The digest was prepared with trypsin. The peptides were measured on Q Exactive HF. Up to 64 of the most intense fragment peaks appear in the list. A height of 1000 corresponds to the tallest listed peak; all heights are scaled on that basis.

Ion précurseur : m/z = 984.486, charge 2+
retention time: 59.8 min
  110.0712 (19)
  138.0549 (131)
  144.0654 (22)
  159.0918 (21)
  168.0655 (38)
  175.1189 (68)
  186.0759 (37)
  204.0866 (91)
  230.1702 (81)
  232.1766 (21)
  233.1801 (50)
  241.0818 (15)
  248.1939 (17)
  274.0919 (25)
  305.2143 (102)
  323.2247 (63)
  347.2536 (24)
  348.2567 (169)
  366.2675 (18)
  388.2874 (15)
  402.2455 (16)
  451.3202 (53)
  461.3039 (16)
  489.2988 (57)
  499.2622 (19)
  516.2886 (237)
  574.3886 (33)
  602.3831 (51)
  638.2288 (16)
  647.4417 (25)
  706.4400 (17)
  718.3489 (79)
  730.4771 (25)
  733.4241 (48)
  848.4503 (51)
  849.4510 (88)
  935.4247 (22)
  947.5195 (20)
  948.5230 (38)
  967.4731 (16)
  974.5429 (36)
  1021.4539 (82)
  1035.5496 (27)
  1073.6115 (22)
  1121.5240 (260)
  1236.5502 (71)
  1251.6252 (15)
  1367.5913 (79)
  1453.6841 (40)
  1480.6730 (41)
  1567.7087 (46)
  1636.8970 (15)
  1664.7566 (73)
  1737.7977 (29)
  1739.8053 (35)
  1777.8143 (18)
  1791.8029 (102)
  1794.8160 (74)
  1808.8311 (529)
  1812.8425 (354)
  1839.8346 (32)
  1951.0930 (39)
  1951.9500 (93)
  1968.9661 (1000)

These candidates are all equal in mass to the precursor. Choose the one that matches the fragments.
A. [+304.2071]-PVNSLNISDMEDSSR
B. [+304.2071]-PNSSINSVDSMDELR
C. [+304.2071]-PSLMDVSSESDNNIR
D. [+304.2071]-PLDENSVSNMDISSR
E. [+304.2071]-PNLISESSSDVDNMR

Answer: C
For the b and y ions, the match counts are 1 for A, 1 for B, 10 for C, 1 for D and 1 for E.

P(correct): 99%
Peak labels: 516.29 = y4, 305.21 = cleaved tag, 1021.45 = y9, 718.35 = y6, 175.12 = y1, 489.30 = b2, 602.38 = b3, 848.45 = b5, 733.42 = b4, 574.39 = a3, 947.52 = b6, 499.26 = y4-NH3, 461.30 = a2, 402.25 = y3